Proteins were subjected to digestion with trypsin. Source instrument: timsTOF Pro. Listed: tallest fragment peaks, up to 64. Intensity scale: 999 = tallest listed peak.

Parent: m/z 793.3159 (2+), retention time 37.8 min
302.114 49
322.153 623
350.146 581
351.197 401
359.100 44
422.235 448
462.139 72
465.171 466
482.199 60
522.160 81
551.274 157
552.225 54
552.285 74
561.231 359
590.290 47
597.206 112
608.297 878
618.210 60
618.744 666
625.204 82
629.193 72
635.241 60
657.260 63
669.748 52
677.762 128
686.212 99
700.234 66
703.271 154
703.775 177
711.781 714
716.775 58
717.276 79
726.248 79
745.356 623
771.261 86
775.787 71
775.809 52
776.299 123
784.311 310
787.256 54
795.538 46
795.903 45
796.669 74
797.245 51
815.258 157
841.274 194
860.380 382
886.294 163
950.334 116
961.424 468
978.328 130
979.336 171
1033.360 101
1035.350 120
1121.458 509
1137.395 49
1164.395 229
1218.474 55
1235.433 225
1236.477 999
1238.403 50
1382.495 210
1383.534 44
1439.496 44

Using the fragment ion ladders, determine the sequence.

The precursor, m/z 793.3159 with charge state 2+, has neutral mass 1584.617 Da.

The y series is read from the C-terminus and starts from water plus a proton (19.018):
y? 351.197: +332.179 = a gap (residues unknown)
y? 422.235: +71.038 = A
y? 551.274: +129.039 = E
y? 608.297: +57.023 = G
y? 745.356: +137.059 = H
y? 860.380: +115.024 = D
y? 961.424: +101.044 = T
y? 1121.458: +160.034 = C(+57.02)
y? 1236.477: +115.019 = D
Intact peptide (MH+) less the final y ion: 349.15 = tentatively W + Y, order unknown

Starting from a proton (1.007), the b series reads from the N-terminus:
b2 350.146: +349.139 = tentatively W + Y, order unknown
b3 465.171: +115.025 = D
b4 625.204: +160.033 = C(+57.02)
b5 726.248: +101.044 = T
b6 841.274: +115.026 = D
b7 978.328: +137.054 = H
b8 1035.350: +57.022 = G
b9 1164.395: +129.045 = E
b10 1235.433: +71.038 = A
b11 1382.495: +147.062 = F
From the last b ion to the whole peptide (MH+ - H2O): 185.12 = tentatively G + K, order unknown

Result: (349.139 Da)DC[Carbamidomethyl]TDHGEAF(185.12 Da), incomplete where a mass is shown.

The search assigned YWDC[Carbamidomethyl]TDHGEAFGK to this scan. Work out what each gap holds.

- YW: calculated 349.143, observed 349.139
- GK: calculated 185.116, observed 185.12
The whole peptide comes to 1584.630 Da, against 1584.617 measured.

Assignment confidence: almost certain, 99%
Annotated peaks: 322.15 -> a2+, 350.15 -> b2+, 351.20 -> y3+, 422.24 -> y4+, 462.14 -> int. WDC[Carbamidomethyl], 465.17 -> b3+, 551.27 -> y5+, 552.23 -> y10-H2O++, 561.23 -> y10++, 590.29 -> y6-H2O+, 597.21 -> a4+, 608.30 -> y6+, 618.21 -> b10++, 618.74 -> y11++, 625.20 -> b4+, 703.27 -> y12-NH3++, 703.78 -> y12-NH3++ isotope, 711.78 -> y12++, 726.25 -> b5+, 745.36 -> y7+, 784.31 -> p-H2O++, 841.27 -> b6+, 860.38 -> y8+, 950.33 -> a7+, 961.42 -> y9+, 978.33 -> b7+, 1035.35 -> b8+, 1121.46 -> y10+, 1164.40 -> b9+, 1218.47 -> y11-H2O+, 1235.43 -> b10+, 1236.48 -> y11+, 1382.50 -> b11+